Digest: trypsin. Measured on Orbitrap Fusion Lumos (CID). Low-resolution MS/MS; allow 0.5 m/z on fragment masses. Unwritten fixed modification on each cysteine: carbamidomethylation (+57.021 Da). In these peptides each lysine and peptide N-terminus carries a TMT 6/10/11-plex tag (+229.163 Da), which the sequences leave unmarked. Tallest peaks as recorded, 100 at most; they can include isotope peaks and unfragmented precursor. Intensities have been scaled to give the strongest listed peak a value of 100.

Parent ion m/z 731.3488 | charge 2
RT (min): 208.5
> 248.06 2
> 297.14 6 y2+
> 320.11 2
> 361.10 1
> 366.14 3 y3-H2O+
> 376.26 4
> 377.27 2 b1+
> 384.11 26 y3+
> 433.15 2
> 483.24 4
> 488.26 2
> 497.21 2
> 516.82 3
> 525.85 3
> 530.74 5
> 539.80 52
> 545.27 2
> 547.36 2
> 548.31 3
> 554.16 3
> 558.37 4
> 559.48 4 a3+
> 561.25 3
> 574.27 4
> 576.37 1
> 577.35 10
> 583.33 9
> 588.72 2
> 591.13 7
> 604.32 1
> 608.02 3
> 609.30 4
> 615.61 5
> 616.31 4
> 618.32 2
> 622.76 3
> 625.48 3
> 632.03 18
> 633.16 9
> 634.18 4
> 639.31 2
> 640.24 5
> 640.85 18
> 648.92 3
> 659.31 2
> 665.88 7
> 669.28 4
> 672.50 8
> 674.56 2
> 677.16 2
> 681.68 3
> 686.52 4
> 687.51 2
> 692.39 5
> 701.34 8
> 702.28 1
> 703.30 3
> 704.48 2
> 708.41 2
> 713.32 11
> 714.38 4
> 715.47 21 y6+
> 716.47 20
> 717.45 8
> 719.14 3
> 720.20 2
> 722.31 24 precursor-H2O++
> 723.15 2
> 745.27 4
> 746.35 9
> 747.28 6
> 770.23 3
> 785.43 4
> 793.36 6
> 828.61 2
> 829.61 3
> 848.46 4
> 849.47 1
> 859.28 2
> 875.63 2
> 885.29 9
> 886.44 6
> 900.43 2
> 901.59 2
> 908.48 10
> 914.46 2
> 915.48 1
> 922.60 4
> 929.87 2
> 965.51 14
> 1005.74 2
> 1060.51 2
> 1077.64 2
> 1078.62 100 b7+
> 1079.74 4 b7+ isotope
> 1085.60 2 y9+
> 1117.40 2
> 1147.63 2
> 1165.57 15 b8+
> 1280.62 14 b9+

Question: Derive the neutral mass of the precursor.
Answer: Subtract 1.00728 from the m/z and multiply the result by 2: 1460.683 Da.

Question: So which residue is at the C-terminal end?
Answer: That is tyrosine (Y).

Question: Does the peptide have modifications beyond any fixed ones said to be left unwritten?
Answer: Modifications to report: none.

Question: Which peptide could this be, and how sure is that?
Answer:
1) FIPCSPFSDY, probability 95%

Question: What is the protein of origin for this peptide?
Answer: Dihydropyrimidinase-related protein 3 (Dpysl3, Q62952), residues 468 to 477.

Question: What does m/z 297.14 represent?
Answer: The peak at m/z 297.14 is assigned to y2+, which represents the last 2 residues (DY), charge 1+.